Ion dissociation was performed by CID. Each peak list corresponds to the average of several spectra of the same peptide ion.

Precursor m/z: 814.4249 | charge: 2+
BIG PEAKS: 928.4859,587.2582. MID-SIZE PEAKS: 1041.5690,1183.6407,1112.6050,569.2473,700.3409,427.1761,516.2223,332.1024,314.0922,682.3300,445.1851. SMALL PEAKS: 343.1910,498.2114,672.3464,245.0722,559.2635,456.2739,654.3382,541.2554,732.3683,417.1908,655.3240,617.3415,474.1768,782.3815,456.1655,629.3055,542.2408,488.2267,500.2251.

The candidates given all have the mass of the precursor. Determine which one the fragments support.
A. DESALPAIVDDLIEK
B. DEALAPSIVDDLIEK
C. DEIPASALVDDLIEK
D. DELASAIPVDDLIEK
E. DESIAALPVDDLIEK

E
Series b and y, matched ions: 6 for A, 4 for B, 3 for C, 9 for D and 12 for E.

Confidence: 0.99
Annotated peaks: 617.3415 y5, 732.3683 y6, 928.4859 y8, 1041.5690 y9, 1112.6050 y10, 1183.6407 y11, 245.0722 b2, 332.1024 b3, 445.1851 b4, 516.2223 b5, 587.2582 b6, 700.3409 b7, 314.0922 b3-H2O, 427.1761 b4-H2O, 498.2114 b5-H2O, 569.2473 b6-H2O, 682.3300 b7-H2O, 417.1908 a4, 488.2267 a5, 559.2635 a6, 672.3464 a7, 343.1910 internal SIAA